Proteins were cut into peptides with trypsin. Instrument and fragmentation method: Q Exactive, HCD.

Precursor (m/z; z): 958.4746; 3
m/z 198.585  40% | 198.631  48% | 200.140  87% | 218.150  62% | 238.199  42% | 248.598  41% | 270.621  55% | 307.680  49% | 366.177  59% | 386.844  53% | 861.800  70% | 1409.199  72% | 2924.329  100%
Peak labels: 200.14 [y2-H2O], 218.15 [y2], 366.18 [b3]
Proposed peptide: EVHHVLIFFTDGAFNMGGRPDDTVAK
Assignment confidence: possible, 60%
Close rivals: none